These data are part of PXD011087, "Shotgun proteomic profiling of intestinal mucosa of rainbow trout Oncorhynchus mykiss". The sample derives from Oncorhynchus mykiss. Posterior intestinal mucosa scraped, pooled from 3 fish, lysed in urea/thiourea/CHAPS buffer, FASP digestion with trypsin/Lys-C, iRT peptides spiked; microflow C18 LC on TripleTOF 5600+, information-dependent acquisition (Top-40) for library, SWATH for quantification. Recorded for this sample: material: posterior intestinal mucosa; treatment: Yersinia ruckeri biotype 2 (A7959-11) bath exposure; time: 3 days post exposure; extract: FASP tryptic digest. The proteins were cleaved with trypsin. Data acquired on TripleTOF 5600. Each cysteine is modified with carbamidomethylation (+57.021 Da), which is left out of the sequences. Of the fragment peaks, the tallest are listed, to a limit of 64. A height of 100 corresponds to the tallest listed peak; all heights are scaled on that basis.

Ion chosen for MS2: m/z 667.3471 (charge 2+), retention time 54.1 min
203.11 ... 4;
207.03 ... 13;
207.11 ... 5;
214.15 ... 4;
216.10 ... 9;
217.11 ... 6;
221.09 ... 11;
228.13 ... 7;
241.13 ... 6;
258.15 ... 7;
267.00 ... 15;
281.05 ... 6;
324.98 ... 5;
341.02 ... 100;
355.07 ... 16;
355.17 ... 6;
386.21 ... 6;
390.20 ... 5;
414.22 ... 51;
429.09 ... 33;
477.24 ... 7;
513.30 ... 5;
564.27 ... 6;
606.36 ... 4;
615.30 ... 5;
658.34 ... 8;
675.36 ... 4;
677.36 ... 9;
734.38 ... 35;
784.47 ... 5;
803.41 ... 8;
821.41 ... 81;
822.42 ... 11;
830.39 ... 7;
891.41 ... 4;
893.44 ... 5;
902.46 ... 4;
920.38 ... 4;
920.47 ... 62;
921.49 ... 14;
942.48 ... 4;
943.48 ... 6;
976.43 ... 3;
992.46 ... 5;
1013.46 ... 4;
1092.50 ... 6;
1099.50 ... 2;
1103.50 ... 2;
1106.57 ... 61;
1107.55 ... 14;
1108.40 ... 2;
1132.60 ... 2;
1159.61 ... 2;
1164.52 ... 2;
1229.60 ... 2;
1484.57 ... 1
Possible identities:
1) NLWVSGLSSNTR (confidence 0.99)
Modifications: none
Elemental formula: C57H92N18O19
Monoisotopic mass: 1332.6786 Da
Intensity explained: 51%
Order not fixed by the main ion series: N1-L2, N10-R12
Assignments: 216.10 internal NT | 228.13 b2 | 258.15 y2-H2O | 386.21 a3 | 390.20 y3 | 414.22 b3 | 477.24 y4 | 564.27 y5 | 658.34 prec-H2O^2 | 677.36 y6 | 734.38 y7 | 803.41 y8-H2O | 821.41 y8 | 902.46 y9-H2O | 920.47 y9 | 1106.57 y10